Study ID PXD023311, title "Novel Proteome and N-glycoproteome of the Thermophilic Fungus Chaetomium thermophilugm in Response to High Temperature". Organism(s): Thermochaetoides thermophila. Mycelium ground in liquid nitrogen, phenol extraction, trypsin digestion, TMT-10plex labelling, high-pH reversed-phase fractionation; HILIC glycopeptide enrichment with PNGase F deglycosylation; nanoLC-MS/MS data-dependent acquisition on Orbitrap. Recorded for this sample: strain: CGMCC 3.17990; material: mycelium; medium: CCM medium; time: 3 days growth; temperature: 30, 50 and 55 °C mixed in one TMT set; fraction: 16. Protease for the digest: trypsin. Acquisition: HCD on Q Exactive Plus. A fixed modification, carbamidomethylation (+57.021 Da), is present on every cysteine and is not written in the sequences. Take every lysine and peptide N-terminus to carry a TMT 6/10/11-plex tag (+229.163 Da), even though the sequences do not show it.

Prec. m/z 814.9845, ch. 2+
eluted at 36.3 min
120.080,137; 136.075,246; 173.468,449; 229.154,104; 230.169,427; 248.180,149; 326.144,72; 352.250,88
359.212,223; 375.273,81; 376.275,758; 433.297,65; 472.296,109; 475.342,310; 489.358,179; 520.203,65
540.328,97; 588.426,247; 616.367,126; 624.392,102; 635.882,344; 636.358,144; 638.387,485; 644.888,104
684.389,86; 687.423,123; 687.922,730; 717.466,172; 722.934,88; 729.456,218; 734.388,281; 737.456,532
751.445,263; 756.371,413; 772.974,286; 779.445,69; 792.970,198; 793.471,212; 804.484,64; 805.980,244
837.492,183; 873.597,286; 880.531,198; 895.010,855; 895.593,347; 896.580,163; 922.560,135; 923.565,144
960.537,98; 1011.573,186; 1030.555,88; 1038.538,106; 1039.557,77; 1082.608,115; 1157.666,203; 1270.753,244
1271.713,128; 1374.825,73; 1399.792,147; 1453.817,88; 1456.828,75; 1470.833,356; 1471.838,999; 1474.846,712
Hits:
1) ELFDLLLTGK + a sodium ion in place of a proton (+21.982 Da) (site open) (probable, 90%)
Source protein: Probable quinone oxidoreductase (CTHT_0037650, G0S805)
Position in protein: 297-306
Neutral mass: 1627.954 Da
Interpreted peaks: y1 = 376.28, y2 = 433.30, y6 = 873.60, y8 = 1157.67, y9 = 1270.75, y9(2+) = 635.88, b1 = 359.21, b2 = 472.30, b4 = 756.37, prec-H2O(2+) = 805.98, imm(F) = 120.08, whole tag = 230.17